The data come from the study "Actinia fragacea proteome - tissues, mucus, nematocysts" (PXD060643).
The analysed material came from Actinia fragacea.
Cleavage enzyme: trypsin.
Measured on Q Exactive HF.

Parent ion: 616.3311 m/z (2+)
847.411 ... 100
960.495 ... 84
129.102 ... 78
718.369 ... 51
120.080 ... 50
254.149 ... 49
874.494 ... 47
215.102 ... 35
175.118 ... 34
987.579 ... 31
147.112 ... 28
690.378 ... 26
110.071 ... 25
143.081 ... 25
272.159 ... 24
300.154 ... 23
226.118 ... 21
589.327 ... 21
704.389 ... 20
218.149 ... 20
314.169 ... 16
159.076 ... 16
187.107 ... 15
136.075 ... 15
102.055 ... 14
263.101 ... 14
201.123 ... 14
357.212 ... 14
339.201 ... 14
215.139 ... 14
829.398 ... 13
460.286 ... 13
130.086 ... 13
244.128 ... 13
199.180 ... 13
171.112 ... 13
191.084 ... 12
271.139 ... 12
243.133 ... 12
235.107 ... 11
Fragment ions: 175.118 (y1); 460.286 (y4); 589.327 (y5); 718.369 (y6); 847.411 (y7); 960.495 (y8); 159.076 (b2); 272.159 (b3); 829.398 (y7-H2O); 254.149 (b3-H2O); 102.055 (Imm-E)
Sequence: ASILEEETLAR (99%)
PTMs: none | Elemental formula: C52H90N14O20 | Calculated mass: 1230.6456 Da | Precursor mass error: +1.7 ppm | Matched intensity: 39% | Bond coverage: 7 of 10 | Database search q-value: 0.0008 | Neutral mass: 1230.648 Da